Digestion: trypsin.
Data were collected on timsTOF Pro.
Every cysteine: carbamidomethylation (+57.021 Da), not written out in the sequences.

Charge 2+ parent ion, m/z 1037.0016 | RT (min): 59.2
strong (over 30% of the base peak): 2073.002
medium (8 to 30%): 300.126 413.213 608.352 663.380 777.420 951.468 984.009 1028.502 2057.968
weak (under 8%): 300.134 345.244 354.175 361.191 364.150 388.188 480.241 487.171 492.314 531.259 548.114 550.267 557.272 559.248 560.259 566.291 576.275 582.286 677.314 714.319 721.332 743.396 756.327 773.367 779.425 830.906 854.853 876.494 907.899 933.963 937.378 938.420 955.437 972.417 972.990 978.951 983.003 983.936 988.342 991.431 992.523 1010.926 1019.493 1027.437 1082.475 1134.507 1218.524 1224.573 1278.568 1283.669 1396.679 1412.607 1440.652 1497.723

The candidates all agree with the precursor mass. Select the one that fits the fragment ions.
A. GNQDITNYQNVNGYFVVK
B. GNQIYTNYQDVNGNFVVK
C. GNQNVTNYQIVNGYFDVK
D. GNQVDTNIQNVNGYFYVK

Answer: B
Matched b and y ions per candidate: 4 for A, 14 for B, 2 for C and 2 for D.

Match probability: 99%
Ion assignments:
300.134	b3
345.244	y3
413.213	b4
492.314	y4
559.248	b5-NH3
576.275	b5
663.380	y6
677.314	b6
773.367	b7-H2O
777.420	y7
830.906	y14++
876.494	y8
951.468	y16++
1028.502	precursor-NH3++
1082.475	b9
1278.568	b11-H2O
1396.679	y12
1497.723	y13
2073.002	precursor